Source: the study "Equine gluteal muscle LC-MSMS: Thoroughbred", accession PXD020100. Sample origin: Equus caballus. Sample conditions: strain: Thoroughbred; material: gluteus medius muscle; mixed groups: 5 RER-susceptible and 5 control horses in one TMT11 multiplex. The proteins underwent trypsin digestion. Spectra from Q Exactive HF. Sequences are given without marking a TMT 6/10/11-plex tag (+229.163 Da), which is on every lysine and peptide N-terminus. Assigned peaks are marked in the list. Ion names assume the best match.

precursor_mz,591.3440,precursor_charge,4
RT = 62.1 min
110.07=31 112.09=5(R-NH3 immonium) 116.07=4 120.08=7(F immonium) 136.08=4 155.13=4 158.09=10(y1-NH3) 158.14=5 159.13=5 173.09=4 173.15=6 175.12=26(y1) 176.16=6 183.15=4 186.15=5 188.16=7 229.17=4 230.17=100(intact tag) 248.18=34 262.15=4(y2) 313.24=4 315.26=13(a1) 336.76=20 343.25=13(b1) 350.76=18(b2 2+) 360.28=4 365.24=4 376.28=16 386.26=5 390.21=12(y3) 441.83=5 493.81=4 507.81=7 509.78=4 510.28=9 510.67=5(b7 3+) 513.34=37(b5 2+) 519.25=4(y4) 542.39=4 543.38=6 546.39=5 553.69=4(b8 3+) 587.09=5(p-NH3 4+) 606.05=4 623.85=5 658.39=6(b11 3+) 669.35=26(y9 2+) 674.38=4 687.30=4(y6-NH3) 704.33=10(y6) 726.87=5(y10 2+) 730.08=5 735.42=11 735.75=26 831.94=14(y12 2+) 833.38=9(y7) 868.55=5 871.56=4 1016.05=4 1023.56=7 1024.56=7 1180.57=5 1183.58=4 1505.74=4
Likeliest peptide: LKPLDFKENAEQSR (prob. 0.99)
Calculated mass: 2361.3625 Da; Precursor error: -6.6 ppm; Bond coverage: 10 of 13; Protein match: Antithrombin-III (SERPINC1, A0A9L0S3J2); Species: Equus caballus